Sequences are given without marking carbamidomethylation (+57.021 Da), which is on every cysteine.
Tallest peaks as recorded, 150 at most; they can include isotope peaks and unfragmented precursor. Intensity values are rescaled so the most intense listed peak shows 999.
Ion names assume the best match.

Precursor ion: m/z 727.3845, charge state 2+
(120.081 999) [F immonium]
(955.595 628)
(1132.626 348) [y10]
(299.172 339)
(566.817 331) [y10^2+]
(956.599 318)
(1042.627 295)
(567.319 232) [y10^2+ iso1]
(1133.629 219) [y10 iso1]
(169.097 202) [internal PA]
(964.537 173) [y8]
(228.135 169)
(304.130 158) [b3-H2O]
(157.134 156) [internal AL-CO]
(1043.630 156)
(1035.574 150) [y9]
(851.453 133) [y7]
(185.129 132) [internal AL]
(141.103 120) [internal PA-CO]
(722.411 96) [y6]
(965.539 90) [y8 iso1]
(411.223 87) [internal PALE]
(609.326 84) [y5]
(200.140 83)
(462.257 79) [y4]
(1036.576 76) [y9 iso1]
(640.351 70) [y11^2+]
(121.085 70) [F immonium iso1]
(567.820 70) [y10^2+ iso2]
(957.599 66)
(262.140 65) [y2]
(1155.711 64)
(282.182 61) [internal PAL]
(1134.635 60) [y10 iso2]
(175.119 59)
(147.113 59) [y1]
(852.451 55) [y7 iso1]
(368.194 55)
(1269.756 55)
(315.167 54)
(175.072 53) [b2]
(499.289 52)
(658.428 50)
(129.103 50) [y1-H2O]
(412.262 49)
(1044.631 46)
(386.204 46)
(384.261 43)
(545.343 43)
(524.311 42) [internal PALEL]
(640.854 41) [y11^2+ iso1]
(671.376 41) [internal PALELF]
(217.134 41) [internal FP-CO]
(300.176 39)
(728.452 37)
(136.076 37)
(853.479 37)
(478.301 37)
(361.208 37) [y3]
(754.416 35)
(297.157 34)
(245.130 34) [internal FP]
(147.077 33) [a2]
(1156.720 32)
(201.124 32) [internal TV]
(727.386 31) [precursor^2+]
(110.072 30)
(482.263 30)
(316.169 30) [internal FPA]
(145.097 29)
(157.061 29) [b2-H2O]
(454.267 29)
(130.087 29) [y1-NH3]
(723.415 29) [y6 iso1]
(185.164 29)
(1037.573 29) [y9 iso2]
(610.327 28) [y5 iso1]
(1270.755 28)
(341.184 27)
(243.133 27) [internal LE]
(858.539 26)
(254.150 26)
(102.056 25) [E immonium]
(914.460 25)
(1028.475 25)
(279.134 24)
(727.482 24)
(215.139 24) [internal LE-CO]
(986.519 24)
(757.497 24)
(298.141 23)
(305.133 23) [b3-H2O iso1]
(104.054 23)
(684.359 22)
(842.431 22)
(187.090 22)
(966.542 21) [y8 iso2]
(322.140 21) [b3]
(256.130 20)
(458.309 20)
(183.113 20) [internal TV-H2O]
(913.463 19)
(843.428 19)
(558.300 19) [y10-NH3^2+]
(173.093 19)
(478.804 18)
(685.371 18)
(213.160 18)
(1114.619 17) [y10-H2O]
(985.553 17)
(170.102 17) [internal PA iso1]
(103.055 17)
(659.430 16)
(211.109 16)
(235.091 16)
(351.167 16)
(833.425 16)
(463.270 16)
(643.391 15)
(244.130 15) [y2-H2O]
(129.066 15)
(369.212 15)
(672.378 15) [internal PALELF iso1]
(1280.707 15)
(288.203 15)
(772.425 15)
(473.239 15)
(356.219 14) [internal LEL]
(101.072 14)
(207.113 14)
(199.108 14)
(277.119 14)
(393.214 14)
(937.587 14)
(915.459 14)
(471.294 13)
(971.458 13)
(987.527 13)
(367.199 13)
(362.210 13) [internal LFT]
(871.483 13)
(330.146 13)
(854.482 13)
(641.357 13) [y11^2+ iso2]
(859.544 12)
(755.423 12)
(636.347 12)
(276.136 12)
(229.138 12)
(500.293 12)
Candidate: SSFPALELFTVDK
Est. probability: 99%
Chemical formula: C68H104N14O21; Monoisotopic mass: 1452.7500 Da; Explained intensity: 56%; Bonds covered: 11 of 12; From protein: Sulfate ABC transporter substrate-binding protein (GPY51_06880, A0A6L9JIC0); Residues: 294-306; Taxon: Photorhabdus laumondii; Measured neutral mass: 1452.754 Da; Residues the ladder does not order: none

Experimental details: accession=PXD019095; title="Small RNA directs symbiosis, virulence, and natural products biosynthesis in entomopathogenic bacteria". The sample comes from Photorhabdus laumondii. Enzymatic digestion was performed using trypsin. The peptides were measured on Q Exactive.